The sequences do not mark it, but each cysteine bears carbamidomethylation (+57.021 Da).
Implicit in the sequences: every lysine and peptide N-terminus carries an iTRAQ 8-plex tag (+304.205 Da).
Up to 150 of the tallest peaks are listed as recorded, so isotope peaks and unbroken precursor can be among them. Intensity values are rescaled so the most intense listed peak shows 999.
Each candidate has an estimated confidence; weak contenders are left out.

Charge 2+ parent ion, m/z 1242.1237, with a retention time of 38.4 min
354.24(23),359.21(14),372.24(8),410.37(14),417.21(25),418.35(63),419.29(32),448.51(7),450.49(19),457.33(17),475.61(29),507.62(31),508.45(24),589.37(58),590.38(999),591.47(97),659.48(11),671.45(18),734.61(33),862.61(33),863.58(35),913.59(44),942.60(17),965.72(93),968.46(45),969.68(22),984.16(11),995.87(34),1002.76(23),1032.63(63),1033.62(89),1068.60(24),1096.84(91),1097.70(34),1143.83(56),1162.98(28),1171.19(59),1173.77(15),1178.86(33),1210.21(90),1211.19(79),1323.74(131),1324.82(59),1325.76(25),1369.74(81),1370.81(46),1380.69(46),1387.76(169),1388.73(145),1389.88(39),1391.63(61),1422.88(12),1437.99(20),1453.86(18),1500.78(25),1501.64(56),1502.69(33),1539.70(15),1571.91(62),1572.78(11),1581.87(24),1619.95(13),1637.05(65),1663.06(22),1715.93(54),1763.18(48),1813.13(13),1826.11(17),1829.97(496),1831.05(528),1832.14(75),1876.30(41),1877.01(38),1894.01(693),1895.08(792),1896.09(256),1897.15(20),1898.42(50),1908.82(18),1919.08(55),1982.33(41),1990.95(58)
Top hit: IGDPPQALPEEPM(+15.99)EVQGAER
P(correct): 0.90
PTMs: oxidation on M13; Molecular formula: C99[13C]7H171N28[15N]O37S; Explained intensity: 51%; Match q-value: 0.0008; Measured neutral mass: 2482.233 Da; Order not shown by the fragments: G2-D3, P4-Q6, P9-E11, P12-R20
Fragment matches: 590.38 = b3 | 1895.08 = y17 M+1 | 1894.01 = y17 | 1387.76 = y12 | 1388.73 = y12 M+1 | 591.47 = b3 M+1 | 965.72 = b7-H2O | 1096.84 = b8 | 1033.62 = y19 2+ | 1369.74 = y12-H2O | 1032.63 = y9 | 418.35 = b1 | 1571.91 = y14 | 1990.95 = y18-H2O | 1877.01 = y17-NH3 | 1097.70 = b8 M+1 | 1500.78 = y13 | 1572.78 = y14 M+1

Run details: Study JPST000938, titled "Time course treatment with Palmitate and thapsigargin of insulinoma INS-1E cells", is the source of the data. The sample was prepared from Rattus rattus. The sample: material: INS-1E insulinoma cells; strain: INS-1E. The digesting enzyme was trypsin. Instrument used: LTQ Orbitrap Velos. Fragmentation used: CID. The fragment scans are low resolution (about ±0.5 m/z).